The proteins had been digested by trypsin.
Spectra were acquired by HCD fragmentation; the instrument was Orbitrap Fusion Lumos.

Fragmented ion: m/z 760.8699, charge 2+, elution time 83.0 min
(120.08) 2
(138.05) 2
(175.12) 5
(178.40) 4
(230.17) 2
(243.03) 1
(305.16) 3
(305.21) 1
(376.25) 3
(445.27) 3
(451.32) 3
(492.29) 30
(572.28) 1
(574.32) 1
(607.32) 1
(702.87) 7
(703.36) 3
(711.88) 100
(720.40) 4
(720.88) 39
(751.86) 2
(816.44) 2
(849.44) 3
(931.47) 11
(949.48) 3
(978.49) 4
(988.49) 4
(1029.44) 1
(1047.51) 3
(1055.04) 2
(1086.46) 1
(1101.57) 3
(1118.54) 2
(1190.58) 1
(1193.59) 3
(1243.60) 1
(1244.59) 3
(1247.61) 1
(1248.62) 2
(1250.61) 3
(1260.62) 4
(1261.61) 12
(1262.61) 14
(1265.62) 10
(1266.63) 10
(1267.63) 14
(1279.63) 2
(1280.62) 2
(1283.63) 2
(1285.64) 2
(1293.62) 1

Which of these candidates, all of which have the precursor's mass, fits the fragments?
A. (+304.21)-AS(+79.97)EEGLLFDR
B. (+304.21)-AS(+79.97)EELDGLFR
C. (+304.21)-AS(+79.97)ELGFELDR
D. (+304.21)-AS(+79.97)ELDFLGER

B, (+304.21)-AS(+79.97)EELDGLFR. A count of matched b and y ions gives 5 for A, 9 for B, 4 for C and 4 for D.

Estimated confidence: very strong, 99%
Assignments: precursor-H3PO4++ at 711.88, y4 at 492.29, b6-H3PO4 at 931.47, y1 at 175.12, y6 at 720.40, y8 at 978.49, b7-H3PO4 at 988.49, y9-H3PO4 at 1047.51, b1 at 376.25, y7 at 849.44, y2-NH3 at 305.16, b8-H3PO4 at 1101.57, b4-H3PO4 at 703.36, b2-H3PO4 at 445.27, imm F at 120.08, precursor-H2O++ at 751.86, b5-H3PO4 at 816.44, intact tag at 305.21, y5 at 607.32, b3-H3PO4 at 574.32, b7 at 1086.46, b6 at 1029.44